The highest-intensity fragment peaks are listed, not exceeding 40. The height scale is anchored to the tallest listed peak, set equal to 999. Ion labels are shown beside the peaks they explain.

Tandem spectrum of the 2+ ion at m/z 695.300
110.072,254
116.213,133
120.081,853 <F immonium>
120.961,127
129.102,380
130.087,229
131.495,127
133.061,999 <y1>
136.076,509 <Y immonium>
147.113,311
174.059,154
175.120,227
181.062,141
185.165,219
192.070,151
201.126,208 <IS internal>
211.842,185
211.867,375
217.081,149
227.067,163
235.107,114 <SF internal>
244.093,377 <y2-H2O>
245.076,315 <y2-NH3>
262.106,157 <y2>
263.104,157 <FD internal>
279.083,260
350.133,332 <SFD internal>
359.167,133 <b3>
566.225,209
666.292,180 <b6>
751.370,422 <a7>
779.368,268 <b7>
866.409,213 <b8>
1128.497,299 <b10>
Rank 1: RSDGSYISFDEN
Probability: 99%
PTMs: none
Molecular formula: C58H84N16O24
Monoisotopic mass: 1388.5844 Da
Share of listed intensity explained: 59%
Source protein: Large ribosomal subunit protein uL14 (rplN, P12875)
Protein positions: 71-82
Protein's organism: Bacillus subtilis
Precursor neutral mass: 1388.585 Da
Peptide ends: one end was not made by the enzyme
Residues the ladder does not order: R1-D3, G4-Y6, F9-D10

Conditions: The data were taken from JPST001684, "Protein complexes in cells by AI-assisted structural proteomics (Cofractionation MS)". Organism: Bacillus subtilis subsp. subtilis str. 168. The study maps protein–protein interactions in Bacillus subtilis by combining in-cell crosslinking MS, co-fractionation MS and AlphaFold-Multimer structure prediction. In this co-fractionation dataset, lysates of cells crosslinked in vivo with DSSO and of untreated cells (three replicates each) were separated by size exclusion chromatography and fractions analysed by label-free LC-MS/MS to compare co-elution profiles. Experimental condition: strain: 168. The digestion used trypsin. Instrument of acquisition: Q Exactive.